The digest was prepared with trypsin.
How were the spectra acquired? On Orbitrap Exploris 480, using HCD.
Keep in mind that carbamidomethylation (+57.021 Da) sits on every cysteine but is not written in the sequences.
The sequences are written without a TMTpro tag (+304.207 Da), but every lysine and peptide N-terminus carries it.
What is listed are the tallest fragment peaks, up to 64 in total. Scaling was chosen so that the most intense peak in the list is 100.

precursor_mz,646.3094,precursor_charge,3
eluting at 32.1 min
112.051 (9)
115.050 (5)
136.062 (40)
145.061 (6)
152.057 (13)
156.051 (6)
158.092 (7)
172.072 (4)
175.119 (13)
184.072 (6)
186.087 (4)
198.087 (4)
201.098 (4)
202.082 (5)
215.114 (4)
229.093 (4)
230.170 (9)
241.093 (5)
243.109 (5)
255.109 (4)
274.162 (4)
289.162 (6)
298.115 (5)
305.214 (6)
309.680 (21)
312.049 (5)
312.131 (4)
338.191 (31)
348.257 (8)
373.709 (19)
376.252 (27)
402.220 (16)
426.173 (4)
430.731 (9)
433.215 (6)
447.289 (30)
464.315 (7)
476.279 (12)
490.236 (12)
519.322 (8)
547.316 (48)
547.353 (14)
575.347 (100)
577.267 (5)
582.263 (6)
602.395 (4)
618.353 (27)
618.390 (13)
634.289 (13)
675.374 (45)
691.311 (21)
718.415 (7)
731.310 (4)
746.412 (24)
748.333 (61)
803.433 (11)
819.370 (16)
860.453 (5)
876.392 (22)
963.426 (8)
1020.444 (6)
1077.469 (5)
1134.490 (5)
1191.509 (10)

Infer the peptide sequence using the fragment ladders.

The precursor has m/z 646.3094 and charge 3+, which gives a neutral mass of 1935.906 Da.

y ladder from the C-terminus, baseline water + proton = 19.018:
y1 175.119: +156.101 = R
y ion 289.162: +114.043 = possibly N, or G + G
y ion 433.215: +144.053 = perhaps G + S (order unknown)
y ion 490.236: +57.021 = G
y ion 577.267: +87.031 = S
y ion 634.289: +57.022 = G
y ion 691.311: +57.022 = G
y ion 748.333: +57.022 = G
y ion 819.370: +71.037 = A
y ion 876.392: +57.022 = G
y ion 963.426: +87.034 = S
y ion 1020.444: +57.018 = G
y ion 1077.469: +57.025 = G
y ion 1134.490: +57.021 = G
y ion 1191.509: +57.019 = G
MH+ minus the last y ion: 745.40 = unidentified residues

The b ions, taken from the N-terminus, build up from a proton (1.007):
b ion 476.279: +475.272 = perhaps G + N, after taking off the terminal +304.21 (order unknown)
b ion 547.316: +71.037 = A
b ion 618.353: +71.037 = A
b ion 675.374: +57.021 = G
b ion 746.412: +71.038 = A
b ion 803.433: +57.021 = G
b ion 860.453: +57.020 = G

Result: [475.272]AAGAGGGGSGAGGGSG[144.053][114.043]R, incomplete where a mass is shown.

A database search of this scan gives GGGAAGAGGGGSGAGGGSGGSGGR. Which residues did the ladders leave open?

The gap of 475.272 is [TMTpro]-GGG, calculated 475.272.
The gap of 144.053 is GS, calculated 144.053.
The gap of 114.043 is GG, calculated 114.043.
Calculated mass 1935.907 Da; observed 1935.906 Da.

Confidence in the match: 99%
Peak assignments:
115.050: int GG
145.061: int GS
158.092: y1-NH3
172.072: int GGG
175.119: y1
184.072: int GGS-H2O
186.087: int GGA
202.082: int GGS
215.114: y2-NH3
229.093: int GGGG
243.109: int GAGG
289.162: y3
305.214: intact tag
433.215: y5
476.279: b3
490.236: y6
519.322: a4
547.316: b4
577.267: y7
618.353: b5
634.289: y8
675.374: b6
691.311: y9
718.415: a7
731.310: y10-NH3
746.412: b7
748.333: y10
803.433: b8
819.370: y11
860.453: b9
876.392: y12
963.426: y13
1020.444: y14
1077.469: y15
1134.490: y16
1191.509: y17